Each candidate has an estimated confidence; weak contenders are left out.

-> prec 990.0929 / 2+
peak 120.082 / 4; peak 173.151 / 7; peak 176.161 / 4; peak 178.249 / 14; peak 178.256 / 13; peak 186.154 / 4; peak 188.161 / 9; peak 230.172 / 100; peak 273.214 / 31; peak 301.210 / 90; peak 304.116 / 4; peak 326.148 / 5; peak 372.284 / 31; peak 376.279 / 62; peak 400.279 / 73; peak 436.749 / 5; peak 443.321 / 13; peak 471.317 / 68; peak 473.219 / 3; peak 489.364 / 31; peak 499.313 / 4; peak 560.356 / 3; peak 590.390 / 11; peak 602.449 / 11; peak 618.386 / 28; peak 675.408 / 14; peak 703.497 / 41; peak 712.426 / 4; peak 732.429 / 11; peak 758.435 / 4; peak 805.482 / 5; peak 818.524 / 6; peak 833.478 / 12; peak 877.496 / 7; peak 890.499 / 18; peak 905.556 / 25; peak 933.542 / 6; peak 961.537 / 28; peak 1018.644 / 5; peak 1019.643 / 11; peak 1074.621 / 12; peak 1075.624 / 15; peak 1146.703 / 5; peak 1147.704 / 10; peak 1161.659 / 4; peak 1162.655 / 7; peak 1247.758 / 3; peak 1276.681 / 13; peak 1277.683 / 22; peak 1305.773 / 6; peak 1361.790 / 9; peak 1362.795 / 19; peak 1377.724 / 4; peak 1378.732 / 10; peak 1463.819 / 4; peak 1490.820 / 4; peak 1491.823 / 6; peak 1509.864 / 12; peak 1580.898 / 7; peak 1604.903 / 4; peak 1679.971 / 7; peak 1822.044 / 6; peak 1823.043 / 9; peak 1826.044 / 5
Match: [TMT6plex]-AVAFGGTGAISDTLLK[TMT6plex]
Match probability: 0.99
Modified residues: a TMT 6/10/11-plex tag on the N-terminus and a TMT 6/10/11-plex tag on K16 | Precursor mass error: +10.5 ppm | Explained intensity: 78% | Bond coverage: 15 of 15 | Protein: Putative cell wall binding repeat 2-containing protein (Dhaf_4482, B8FWI5) | Precursor neutral mass: 1978.171 Da
Identified fragments:
ion	m/z
immonium F	120.082
cleaved tag	230.172
a1	273.214
b1	301.210
int SDT	304.116
a2	372.284
y1	376.279
b2	400.279
a3	443.321
b3	471.317
y2	489.364
a4	590.390
y3	602.449
b4	618.386
b5	675.408
y4	703.497
b6	732.429
a7	805.482
y5	818.524
b7	833.478
b8	890.499
y6	905.556
a9	933.542
b9	961.537
y7	1018.644
b10	1074.621
b10 M+1	1075.624
y9	1146.703
b11	1161.659
y10	1247.758
b12	1276.681
y12	1361.790
b13	1377.724
b14	1490.820
b14 M+1	1491.823

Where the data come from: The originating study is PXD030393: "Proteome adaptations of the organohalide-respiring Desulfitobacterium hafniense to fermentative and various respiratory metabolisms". The sample under study is from Desulfitobacterium hafniense DCB-2. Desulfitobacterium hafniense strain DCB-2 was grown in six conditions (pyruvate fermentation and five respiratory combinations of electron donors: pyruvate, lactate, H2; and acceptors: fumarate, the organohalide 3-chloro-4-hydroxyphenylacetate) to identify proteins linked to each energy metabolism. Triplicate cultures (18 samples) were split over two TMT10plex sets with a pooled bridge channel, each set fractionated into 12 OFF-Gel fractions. Recorded for this sample: strain: DCB-2; material: cells; extract: OFF-Gel peptide fraction; fraction: 06. Enzyme used for proteolysis: trypsin. For these measurements the instrument was Orbitrap Fusion Lumos and fragmentation was done by HCD.